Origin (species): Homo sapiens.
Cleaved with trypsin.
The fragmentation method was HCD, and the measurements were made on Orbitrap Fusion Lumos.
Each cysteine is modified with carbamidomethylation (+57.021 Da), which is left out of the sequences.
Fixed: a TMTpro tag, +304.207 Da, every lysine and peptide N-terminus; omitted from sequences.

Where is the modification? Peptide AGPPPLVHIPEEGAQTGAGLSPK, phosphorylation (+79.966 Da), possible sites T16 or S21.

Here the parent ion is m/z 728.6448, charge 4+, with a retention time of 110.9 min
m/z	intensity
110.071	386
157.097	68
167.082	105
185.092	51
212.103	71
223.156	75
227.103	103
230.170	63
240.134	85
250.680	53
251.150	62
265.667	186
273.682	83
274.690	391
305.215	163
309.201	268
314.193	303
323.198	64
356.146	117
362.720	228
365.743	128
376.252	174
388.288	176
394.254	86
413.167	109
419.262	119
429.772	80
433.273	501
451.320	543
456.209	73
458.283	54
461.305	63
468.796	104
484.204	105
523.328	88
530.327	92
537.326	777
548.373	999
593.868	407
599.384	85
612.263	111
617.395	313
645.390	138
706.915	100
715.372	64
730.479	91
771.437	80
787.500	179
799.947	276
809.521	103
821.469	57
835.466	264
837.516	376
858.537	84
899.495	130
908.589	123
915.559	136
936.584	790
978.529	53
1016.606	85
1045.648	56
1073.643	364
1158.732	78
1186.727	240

So it is S21: AGPPPLVHIPEEGAQTGAGLS[+79.9663]PK. Ion(s) y3 at 715.372 and b17^2 at 978.529: match for S21, no match for T16.

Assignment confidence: confident, 99%
Peak assignments: 548.373 y2, 936.584 b7, 537.326 b8^2, 451.320 y1, 433.273 b2, 593.868 b9^2, 274.690 y2^2, 110.071 immonium H, 837.516 b6, 1073.643 b8, 617.395 y3-H3PO4, 799.947 b13^2, 309.201 y3-H3PO4^2, 835.466 b14^2, 1186.727 b9, 787.500 y5-H3PO4, 376.252 b1, 305.215 cleaved tag, 915.559 y7-H3PO4, 899.495 b15^2, 365.743 y4-H3PO4^2, 908.589 a7, 356.146 PEE internal, 612.263 PEEGAQ internal, 413.167 PEEG internal, 484.204 PEEGA internal, 227.103 PE internal, 809.521 a6, 706.915 b11^2, 530.327 b3, 730.479 y4-H3PO4, 394.254 y5-H3PO4^2, 1016.606 y8-H3PO4, 858.537 y6-H3PO4, 429.772 y6-H3PO4^2, 771.437 b12^2, 1158.732 a9, 223.156 HI-CO internal, 715.372 y3, 251.150 HI internal, 1045.648 a8, 458.283 y7-H3PO4^2, 978.529 b17^2